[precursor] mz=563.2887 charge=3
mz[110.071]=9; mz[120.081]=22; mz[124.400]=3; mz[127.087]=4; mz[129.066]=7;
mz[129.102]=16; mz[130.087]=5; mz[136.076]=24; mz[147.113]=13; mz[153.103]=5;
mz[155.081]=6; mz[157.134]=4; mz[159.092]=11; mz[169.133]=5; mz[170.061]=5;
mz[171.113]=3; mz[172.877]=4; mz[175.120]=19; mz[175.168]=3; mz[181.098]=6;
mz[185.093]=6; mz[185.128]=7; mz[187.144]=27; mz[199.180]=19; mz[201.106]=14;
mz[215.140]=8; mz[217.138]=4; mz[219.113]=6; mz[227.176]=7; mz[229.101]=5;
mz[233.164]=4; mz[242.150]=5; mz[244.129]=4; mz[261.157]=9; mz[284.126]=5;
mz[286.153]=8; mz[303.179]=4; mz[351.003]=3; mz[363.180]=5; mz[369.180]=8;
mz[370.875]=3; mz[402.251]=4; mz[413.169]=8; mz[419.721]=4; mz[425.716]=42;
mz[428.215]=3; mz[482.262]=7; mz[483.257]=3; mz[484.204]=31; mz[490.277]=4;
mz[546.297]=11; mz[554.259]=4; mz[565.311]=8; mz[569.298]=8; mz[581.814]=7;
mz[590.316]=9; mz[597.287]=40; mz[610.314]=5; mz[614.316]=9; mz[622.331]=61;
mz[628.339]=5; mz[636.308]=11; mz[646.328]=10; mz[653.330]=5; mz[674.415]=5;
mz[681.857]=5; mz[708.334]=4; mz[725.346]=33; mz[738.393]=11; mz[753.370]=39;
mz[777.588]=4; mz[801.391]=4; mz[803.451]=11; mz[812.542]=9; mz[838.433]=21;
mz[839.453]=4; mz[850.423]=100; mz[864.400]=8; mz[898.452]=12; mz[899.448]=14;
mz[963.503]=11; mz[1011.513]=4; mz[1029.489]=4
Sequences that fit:
1. DPAEALQLPMGYVQR: secure, 99%
Theoretical neutral mass: 1686.8399 Da
Organism: Mus musculus
Order not fixed by the main ion series: D1-P2
Fragment matches:
Imm-Y: 136.076
internal-AL-28: 157.134
y1: 175.120
a2: 185.093
internal-AL: 185.128
internal-PM-28: 201.106
internal-PM: 229.101
internal-LQ: 242.150
b3: 284.126
y2-17: 286.153
y2: 303.179
internal-PAEA: 369.180
y3: 402.251
b4: 413.169
y7^2: 425.716
y8^2: 482.262
b5: 484.204
y9^2: 546.297
y4: 565.311
a6: 569.298
b6: 597.287
y5: 622.331
b7-17: 708.334
b7: 725.346
y13^2: 738.393
y6: 753.370
b8: 838.433
y7: 850.423
y8: 963.503

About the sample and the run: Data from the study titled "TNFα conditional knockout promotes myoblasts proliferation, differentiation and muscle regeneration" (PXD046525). Sample origin: Mus musculus. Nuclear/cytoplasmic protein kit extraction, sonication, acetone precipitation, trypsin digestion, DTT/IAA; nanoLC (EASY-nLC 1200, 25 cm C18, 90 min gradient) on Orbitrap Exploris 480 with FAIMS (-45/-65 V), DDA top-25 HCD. Experimental condition: material: primary myoblasts; genotype: floxed control (Tnf flox); time: 2 days differentiation; extract: nuclear protein fraction. Enzyme: trypsin. Mass spectrometer: Orbitrap Exploris 480. Fragmentation method: HCD.